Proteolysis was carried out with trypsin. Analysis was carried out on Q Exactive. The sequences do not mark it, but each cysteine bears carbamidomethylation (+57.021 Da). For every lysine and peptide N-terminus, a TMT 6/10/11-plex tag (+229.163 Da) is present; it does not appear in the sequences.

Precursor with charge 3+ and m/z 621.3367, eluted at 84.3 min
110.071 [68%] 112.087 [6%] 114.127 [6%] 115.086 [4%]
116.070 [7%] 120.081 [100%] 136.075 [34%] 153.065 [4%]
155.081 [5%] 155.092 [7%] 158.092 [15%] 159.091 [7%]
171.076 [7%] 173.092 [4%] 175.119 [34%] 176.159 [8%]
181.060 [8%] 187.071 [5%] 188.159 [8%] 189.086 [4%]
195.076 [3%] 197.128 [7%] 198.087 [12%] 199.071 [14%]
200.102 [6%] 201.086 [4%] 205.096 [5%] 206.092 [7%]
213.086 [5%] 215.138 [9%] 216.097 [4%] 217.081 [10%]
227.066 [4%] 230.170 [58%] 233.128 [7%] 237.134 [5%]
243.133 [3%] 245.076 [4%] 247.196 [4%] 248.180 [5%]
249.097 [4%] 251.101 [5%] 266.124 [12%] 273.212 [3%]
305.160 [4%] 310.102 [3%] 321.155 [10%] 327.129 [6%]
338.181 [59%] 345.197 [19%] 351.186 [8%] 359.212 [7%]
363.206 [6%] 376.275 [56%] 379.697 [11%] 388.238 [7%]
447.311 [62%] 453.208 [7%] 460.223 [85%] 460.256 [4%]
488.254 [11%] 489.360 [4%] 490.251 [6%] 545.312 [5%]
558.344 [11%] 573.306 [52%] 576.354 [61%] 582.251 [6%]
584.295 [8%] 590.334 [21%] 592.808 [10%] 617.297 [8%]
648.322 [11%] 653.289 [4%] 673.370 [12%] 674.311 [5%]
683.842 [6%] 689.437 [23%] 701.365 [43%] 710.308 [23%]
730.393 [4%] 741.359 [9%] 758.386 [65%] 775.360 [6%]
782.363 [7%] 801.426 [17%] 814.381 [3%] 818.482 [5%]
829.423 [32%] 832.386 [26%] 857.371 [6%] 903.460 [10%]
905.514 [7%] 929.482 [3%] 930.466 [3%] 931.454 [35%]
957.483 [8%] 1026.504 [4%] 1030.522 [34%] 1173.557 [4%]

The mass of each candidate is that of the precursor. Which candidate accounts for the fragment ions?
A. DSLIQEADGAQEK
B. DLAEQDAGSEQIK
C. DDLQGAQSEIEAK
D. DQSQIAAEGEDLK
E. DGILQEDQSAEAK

C, that is, DDLQGAQSEIEAK.

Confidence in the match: 99%
Assigned peaks: 376.275: y1 | 447.311: y2 | 576.354: y3 | 689.437: y4 | 818.482: y5 | 905.514: y6 | 345.197: b1 | 460.223: b2 | 573.306: b3 | 701.365: b4 | 758.386: b5 | 829.423: b6 | 957.483: b7 | 1173.557: b9 | 558.344: y3-H2O | 741.359: b5-NH3 | 1026.504: b8-H2O | 545.312: a3 | 673.370: a4 | 730.393: a5 | 801.426: a6 | 929.482: a7 | 230.170: whole tag